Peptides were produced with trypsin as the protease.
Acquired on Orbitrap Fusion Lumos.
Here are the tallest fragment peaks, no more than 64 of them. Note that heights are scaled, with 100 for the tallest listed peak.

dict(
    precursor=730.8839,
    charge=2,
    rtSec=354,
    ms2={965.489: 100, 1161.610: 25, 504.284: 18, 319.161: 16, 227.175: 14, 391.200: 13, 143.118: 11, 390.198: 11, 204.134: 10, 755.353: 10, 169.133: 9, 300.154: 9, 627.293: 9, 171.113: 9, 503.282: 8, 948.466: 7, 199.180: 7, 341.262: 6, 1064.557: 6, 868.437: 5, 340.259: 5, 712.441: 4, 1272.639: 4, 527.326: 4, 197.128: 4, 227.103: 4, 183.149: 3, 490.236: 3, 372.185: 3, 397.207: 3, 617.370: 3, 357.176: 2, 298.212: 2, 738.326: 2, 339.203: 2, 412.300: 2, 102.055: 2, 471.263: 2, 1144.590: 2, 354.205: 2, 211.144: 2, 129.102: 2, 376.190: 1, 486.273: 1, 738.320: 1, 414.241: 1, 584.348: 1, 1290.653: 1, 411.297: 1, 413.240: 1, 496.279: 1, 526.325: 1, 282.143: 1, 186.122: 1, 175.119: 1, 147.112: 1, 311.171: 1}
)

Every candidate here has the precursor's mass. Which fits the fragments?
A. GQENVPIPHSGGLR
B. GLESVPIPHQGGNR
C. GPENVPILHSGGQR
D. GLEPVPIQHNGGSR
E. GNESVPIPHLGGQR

GLEPVPIQHNGGSR (D). Matched ions (b and y): 1 for A, 5 for B, 1 for C, 15 for D and 1 for E.

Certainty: 99%
Peak annotations:
y1 175.12
y4 376.19
y5 490.24
y6 627.29
y7 755.35
y8 868.44
y9 965.49
y10 1064.56
y11 1161.61
y12 1290.65
b2 171.11
b3 300.15
b4 397.21
b5 496.28
b9^2+ 486.27
y7-NH3 738.33
y9-NH3 948.47
y11-NH3 1144.59
y12-H2O 1272.64
b3-H2O 282.14
a2 143.12
int PV-CO 169.13
int PI-CO 183.15
int PV 197.13
int PI 211.14
int EP 227.10
int PIQ 339.20
E immonium 102.06